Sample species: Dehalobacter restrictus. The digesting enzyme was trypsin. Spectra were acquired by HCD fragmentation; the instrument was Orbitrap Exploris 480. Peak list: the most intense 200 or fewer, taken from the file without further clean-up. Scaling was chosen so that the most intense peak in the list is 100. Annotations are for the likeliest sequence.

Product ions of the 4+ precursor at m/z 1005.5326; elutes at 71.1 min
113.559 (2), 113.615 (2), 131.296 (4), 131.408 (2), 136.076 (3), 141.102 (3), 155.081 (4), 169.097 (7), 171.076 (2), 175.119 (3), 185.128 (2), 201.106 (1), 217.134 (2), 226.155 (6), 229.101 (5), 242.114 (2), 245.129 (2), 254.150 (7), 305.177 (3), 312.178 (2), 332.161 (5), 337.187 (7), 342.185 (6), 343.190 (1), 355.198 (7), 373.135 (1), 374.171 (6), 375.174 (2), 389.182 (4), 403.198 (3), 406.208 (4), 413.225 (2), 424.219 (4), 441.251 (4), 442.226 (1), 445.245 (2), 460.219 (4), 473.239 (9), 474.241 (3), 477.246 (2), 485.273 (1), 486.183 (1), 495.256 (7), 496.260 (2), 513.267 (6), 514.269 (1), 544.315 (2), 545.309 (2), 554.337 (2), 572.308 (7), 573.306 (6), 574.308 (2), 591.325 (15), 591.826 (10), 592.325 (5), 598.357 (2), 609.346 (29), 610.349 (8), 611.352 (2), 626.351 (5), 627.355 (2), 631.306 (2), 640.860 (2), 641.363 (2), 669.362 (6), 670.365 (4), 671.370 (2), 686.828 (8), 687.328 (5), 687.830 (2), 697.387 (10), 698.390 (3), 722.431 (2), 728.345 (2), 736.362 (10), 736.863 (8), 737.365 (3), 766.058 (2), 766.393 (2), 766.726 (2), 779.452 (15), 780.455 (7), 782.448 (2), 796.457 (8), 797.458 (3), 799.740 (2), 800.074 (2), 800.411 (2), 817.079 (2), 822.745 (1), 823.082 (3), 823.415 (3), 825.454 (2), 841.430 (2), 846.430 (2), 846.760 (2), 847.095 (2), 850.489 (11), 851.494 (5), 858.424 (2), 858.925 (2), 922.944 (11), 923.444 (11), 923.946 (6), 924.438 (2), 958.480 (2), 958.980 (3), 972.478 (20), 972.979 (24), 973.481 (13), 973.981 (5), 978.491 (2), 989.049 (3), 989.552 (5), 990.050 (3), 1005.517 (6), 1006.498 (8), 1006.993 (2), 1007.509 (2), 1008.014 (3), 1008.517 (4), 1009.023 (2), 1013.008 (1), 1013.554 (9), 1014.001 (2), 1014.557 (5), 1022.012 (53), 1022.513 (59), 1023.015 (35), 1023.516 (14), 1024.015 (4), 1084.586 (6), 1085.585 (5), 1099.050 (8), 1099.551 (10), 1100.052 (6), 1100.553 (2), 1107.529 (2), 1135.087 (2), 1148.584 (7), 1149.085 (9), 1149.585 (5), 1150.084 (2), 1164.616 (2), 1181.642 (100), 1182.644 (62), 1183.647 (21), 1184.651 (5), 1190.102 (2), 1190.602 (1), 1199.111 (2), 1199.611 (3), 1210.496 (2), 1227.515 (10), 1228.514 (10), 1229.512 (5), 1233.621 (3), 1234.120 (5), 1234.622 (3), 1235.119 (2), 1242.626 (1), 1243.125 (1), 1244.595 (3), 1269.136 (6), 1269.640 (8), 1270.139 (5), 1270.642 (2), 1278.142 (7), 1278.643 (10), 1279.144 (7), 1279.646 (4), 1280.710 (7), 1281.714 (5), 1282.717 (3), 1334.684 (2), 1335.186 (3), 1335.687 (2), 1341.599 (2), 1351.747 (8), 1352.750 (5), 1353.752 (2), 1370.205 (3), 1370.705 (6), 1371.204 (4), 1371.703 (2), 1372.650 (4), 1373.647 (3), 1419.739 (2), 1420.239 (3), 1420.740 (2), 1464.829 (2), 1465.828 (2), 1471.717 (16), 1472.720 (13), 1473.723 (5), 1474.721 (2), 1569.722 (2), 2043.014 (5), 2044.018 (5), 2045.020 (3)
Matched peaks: 136.076 = Y immonium, 141.102 = internal-PA-CO, 155.081 = internal-PG, 169.097 = internal-PA, 175.119 = y1, 185.128 = internal-AI, 217.134 = internal-PF-CO, 245.129 = internal-PF, 254.150 = internal-VPG, 305.177 = y5++, 312.178 = y2, 332.161 = internal-PAY, 355.198 = internal-PGVT, 373.135 = b4, 374.171 = internal-PFE, 375.174 = internal-PFE 13C, 403.198 = internal-PAYA, 413.225 = y3, 442.226 = internal-PGVTS, 460.219 = internal-PAYAG, 473.239 = internal-VPFE, 474.241 = internal-VPFE 13C, 513.267 = internal-PGVTSA, 514.269 = internal-PGVTSA 13C, 572.308 = internal-PFEVV, 573.306 = internal-PAYAGI, 574.308 = internal-PAYAGI 13C, 591.325 = y11++, 591.826 = y11++ 13C, 592.325 = y11++ 13C2, 609.346 = y5, 610.349 = y5 13C, 611.352 = y5 13C2, 640.860 = y12++, 641.363 = y12++ 13C, 669.362 = internal-PFEVVP, 670.365 = internal-PFEVVP 13C, 671.370 = internal-PFEVVP 13C2, 686.828 = b12++, 687.328 = b12++ 13C, 687.830 = b12++ 13C2, 722.431 = y6, 728.345 = b7, 736.362 = b13++, 736.863 = b13++ 13C, 737.365 = b13++ 13C2, 766.058 = b21+++, 766.393 = b21+++ 13C, 766.726 = b21+++ 13C2, 779.452 = y7, 780.455 = y7 13C, 799.740 = b22+++, 800.074 = b22+++ 13C, 800.411 = b22+++ 13C2, 841.430 = b8, 850.489 = y8, 851.494 = y8 13C, 858.424 = b15++, 858.925 = b15++ 13C, 922.944 = b16++, 923.444 = b16++ 13C, 923.946 = b16++ 13C2, 972.478 = b17++, 972.979 = b17++ 13C, 973.481 = b17++ 13C2, 973.981 = b17++ 13C3, 978.491 = b9, 989.049 = y20++, 989.552 = y20++ 13C, 990.050 = y20++ 13C2, 1013.008 = b18-H2O++, 1013.554 = y9, 1014.557 = y9 13C, 1022.012 = b18++, 1022.513 = b18++ 13C, 1023.015 = b18++ 13C2, 1023.516 = b18++ 13C3, 1084.586 = y10, 1085.585 = y10 13C, 1099.050 = b20++, 1099.551 = b20++ 13C, 1100.052 = b20++ 13C2, 1100.553 = b20++ 13C3, 1107.529 = b10, 1148.584 = b21++, 1149.085 = b21++ 13C, 1149.585 = b21++ 13C2, 1150.084 = b21++ 13C3, 1164.616 = y11-NH3, 1181.642 = y11, 1182.644 = y11 13C, 1183.647 = y11 13C2, 1184.651 = y11 13C3, 1190.102 = b22-H2O++, 1190.602 = b22-H2O++ 13C, 1199.111 = b22++, 1199.611 = b22++ 13C, 1233.621 = b23-H2O++, 1234.120 = b23-H2O++ 13C, 1234.622 = b23-H2O++ 13C2, 1235.119 = b23-H2O++ 13C3, 1242.626 = b23++, 1243.125 = b23++ 13C, 1244.595 = b11, 1269.136 = b24-H2O++, 1269.640 = b24-H2O++ 13C, 1270.139 = b24-H2O++ 13C2, 1270.642 = b24-H2O++ 13C3, 1278.142 = b24++, 1278.643 = b24++ 13C, 1279.144 = b24++ 13C2, 1279.646 = b24++ 13C3, 1280.710 = y12, 1281.714 = y12 13C, 1282.717 = y12 13C2, 1334.684 = b25++, 1335.186 = b25++ 13C, 1335.687 = b25++ 13C2, 1351.747 = y13, 1352.750 = y13 13C, 1353.752 = y13 13C2, 1370.205 = b26++, 1370.705 = b26++ 13C, 1371.204 = b26++ 13C2, 1371.703 = b26++ 13C3, 1372.650 = b12, 1373.647 = b12 13C, 1419.739 = b27++, 1420.239 = b27++ 13C, 1420.740 = b27++ 13C2, 1464.829 = y14, 1465.828 = y14 13C, 1471.717 = b13, 1472.720 = b13 13C, 1473.723 = b13 13C2, 1474.721 = b13 13C3, 2043.014 = b18, 2044.018 = b18 13C, 2045.020 = b18 13C2
Ranking:
* GGEELELLHEHQVPFEVVPGVTSAIAVPAYAGIPVTHR: 99%
Modifications: none; Monoisotopic mass: 4018.0953 Da; Protein's organism: Dehalobacter restrictus; Measured neutral mass: 4018.101 Da; Order not shown by the fragments: G1-E4, L5-L7, P14-F15, P19-G20, P34-V35